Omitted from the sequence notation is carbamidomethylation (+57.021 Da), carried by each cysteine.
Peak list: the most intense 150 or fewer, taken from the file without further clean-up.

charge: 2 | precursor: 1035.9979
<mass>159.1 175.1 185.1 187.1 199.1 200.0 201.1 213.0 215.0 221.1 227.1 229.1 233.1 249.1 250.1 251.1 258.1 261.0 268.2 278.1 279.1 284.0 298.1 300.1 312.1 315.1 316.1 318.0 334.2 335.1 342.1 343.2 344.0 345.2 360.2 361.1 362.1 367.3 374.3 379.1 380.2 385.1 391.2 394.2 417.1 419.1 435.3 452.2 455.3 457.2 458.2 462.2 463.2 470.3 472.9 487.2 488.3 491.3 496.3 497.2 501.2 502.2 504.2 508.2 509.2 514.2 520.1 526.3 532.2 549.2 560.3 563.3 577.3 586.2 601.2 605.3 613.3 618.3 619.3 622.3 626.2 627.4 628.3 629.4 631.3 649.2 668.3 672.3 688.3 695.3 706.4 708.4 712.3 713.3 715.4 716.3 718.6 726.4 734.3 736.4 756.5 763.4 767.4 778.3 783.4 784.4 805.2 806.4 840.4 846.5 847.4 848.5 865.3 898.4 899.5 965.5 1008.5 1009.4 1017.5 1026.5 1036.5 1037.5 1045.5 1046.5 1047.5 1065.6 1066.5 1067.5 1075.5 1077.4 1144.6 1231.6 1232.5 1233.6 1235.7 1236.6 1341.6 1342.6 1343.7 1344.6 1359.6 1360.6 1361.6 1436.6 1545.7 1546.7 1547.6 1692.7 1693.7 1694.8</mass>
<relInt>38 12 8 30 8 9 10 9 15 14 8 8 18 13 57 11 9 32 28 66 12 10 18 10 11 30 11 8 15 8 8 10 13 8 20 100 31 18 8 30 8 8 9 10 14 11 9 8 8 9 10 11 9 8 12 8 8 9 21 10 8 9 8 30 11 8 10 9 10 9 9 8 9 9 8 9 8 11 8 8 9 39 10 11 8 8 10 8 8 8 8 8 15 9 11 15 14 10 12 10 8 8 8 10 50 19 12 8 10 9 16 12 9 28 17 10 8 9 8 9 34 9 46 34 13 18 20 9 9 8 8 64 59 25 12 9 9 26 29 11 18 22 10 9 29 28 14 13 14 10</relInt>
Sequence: NYTFWQWFDGVMEVLK[Label:13C(6)15N(2)] (confidence 0.99)
Calculated mass: 2069.9801 Da | Share of listed intensity explained: 46% | Bonds covered: 13 of 15
Ions assigned: 159.1 immonium W, 250.1 a2, 261.0 b2-NH3, 268.2 y2, 278.1 b2, 361.1 b3-H2O, 362.1 b3-H2O iso1, 367.3 y3, 379.1 b3, 380.2 b3 iso1, 496.3 y4, 508.2 b4-H2O, 514.2 y9-H2O^2, 526.3 b4, 627.4 y5, 628.3 y5 iso1, 695.3 b5-NH3, 712.3 b5, 713.3 b5 iso1, 726.4 y6, 783.4 y7, 784.4 y7 iso1, 840.4 b6, 898.4 y8, 899.5 y8 iso1, 1008.5 b7-H2O, 1009.4 b7-NH3, 1026.5 b7, 1045.5 y9, 1046.5 y9 iso1, 1231.6 y10, 1232.5 y10 iso1, 1341.6 y11-H2O, 1342.6 y11-NH3, 1359.6 y11, 1545.7 y12, 1546.7 y12 iso1, 1692.7 y13, 1693.7 y13 iso1

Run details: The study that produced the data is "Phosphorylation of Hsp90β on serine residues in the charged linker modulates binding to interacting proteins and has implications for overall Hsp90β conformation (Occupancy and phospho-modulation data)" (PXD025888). The biological source of the sample is Homo sapiens. Spectrometer: Orbitrap Fusion. Low-resolution MS/MS; allow 0.5 m/z on fragment masses.